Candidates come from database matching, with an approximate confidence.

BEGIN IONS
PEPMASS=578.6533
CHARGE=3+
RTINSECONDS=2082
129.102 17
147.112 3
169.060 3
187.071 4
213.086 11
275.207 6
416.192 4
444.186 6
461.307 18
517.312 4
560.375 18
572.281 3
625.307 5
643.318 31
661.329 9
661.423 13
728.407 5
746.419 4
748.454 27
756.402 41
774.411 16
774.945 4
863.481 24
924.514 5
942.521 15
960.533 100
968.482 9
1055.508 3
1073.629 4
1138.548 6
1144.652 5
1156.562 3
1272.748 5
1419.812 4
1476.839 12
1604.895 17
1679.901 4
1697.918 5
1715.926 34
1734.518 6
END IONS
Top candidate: EGAGFKALPDSTVSVKK
Est. probability: 0.99
PTMs: none
Calculated monoisotopic mass: 1732.9359 Da
Mass error: +1.2 ppm
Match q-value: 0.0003
Protein: Next to BRCA1 gene 1 protein (NBR1, A6QQS9)
Location: 611-627
Observed mass: 1732.938 Da
Order not fixed by the main ion series: S14-V15
Identified fragments:
y1-H2O 129.102
y1 147.112
b2-H2O 169.060
b2 187.071
int. PD 213.086
y2 275.207
b5-H2O 444.186
y4 461.307
y5 560.375
b6-H2O 572.281
b7-H2O 643.318
b7 661.329
y6 661.423
a8 746.419
y7 748.454
b8-H2O 756.402
b8 774.411
y8 863.481
y9-H2O 942.521
y9 960.533
b10-H2O 968.482
b11-H2O 1055.508
y11 1144.652
b12-H2O 1156.562
y12 1272.748
y13 1419.812
y14 1476.839
y16 1604.895

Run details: The sample material stems from Bos taurus. Protease treatment was omitted before the peptides were measured.